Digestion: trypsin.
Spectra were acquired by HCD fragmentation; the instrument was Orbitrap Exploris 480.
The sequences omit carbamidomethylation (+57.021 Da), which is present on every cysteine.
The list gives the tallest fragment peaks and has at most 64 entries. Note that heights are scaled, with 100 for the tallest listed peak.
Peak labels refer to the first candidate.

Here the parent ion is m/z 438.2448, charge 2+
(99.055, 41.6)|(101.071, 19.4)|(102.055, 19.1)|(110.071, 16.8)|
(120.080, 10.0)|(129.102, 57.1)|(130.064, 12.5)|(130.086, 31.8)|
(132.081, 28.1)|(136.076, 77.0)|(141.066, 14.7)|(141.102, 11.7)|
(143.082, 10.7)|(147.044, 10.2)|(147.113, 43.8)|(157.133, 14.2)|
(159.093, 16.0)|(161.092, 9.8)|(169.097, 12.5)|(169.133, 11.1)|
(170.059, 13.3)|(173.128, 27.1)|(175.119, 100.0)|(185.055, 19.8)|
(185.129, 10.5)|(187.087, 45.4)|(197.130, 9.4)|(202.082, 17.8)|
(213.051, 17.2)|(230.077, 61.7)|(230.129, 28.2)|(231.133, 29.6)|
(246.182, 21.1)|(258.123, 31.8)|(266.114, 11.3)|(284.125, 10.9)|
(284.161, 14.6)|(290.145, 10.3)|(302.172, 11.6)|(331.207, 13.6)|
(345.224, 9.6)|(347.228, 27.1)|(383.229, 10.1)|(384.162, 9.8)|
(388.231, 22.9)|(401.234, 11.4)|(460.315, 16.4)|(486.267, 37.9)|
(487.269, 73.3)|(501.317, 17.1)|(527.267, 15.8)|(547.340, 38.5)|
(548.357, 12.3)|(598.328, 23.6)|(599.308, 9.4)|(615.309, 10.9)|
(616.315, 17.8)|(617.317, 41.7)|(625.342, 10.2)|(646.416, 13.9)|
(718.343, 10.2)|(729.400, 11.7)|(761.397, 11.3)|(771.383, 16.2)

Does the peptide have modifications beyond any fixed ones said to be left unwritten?
The answer is no.

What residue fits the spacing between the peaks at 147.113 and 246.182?
Gap of 99.069 observed, consistent with residue mass 99.068 for valine (V).

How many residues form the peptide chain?
8 amino acid residues.

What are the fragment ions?
y1 +K at 147.113, y2 +V at 246.182, y3 +T at 347.228, y4 +I at 460.315, y5 +S at 547.340, y6 +V at 646.416, b2 +DN at 230.077, y1-H2O at 129.102, y1-NH3 at 130.086, b2-NH3 at 213.051, a2 at 202.082

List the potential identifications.
DNVSITVK
Confidence: almost certain

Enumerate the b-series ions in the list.
b2.